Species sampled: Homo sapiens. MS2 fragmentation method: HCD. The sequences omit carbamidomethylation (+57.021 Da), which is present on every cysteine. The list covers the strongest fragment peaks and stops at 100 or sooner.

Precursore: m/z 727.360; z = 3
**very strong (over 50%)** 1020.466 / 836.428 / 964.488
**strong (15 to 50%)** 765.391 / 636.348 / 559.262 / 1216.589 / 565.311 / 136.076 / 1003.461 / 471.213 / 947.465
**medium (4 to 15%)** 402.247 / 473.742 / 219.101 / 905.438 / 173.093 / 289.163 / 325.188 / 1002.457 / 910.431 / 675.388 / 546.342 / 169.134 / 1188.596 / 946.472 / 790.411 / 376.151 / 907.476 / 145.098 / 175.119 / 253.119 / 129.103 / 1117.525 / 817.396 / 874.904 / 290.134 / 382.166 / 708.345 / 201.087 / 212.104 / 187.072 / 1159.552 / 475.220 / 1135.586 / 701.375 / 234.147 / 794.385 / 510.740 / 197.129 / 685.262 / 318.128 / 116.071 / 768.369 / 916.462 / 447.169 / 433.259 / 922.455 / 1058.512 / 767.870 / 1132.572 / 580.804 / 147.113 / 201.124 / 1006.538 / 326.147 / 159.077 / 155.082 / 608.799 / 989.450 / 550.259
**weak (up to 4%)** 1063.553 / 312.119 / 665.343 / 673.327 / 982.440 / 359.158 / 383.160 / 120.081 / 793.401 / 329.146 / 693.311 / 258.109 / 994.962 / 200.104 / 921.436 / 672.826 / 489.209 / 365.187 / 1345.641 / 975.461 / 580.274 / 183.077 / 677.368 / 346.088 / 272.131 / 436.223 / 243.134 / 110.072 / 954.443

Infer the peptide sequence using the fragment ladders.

For precursor m/z 727.360 and charge 3+: neutral mass 2179.058 Da.

y ions in order from the C-terminus, measured from water plus a proton (19.018):
y1 175.119: +156.101 = R
y2 289.163: +114.044 = N
y3 402.247: +113.084 = L/I
y4 565.311: +163.064 = Y
y5 636.348: +71.037 = A
y6 765.391: +129.043 = E
y7 836.428: +71.037 = A
y8 964.488: +128.060 = Q
y9 1063.553: +99.065 = V
Subtracting the last y ion from MH+: 1116.51 = an unread stretch

Take a proton (1.007) as the start and read the b series from the N-terminus:
b? 433.259: +432.252 = an unread stretch
b? 546.342: +113.083 = L/I
b? 675.388: +129.046 = E
b? 790.411: +115.023 = D
b? 905.438: +115.027 = D
b? 1020.466: +115.028 = D
b? 1117.525: +97.059 = P
b? 1216.589: +99.064 = V

Putting the steps together: <gap 432.252>LEDDDPVQAEAYLNR. This is not a full sequence. L stands for leucine or isoleucine, which have the same mass.

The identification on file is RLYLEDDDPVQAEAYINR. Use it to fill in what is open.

- RLY: calculated 432.249, observed 432.252
The whole peptide comes to 2179.055 Da, against 2179.058 measured.

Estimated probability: 0.99
Peaks accounted for:
- imm Y, 136.076
- internal PV-CO, 169.134
- internal AE-CO, 173.093
- y1, 175.119
- internal AE-H2O, 183.077
- internal PV, 197.129
- internal QA, 200.104
- internal AE, 201.087
- internal LE, 243.134
- y2, 289.163
- internal PVQ, 325.188
- internal QAE, 329.146
- internal DDD, 346.088
- y3, 402.247
- b3, 433.259
- y8-H2O 2+, 473.742
- b8 2+, 510.740
- b4, 546.342
- b9-H2O 2+, 550.259
- b9 2+, 559.262
- y4, 565.311
- y10 2+, 580.804
- b10 2+, 608.799
- y5, 636.348
- b11 2+, 672.826
- b11 2+ isotope, 673.327
- b5, 675.388
- b12 2+, 708.345
- y6, 765.391
- b6, 790.411
- y7, 836.428
- b7, 905.438
- y8-NH3, 947.465
- y8, 964.488
- b17-NH3 2+, 994.962
- b8-H2O, 1002.457
- b8, 1020.466
- y9, 1063.553
- b9, 1117.525
- a10, 1188.596
- b10, 1216.589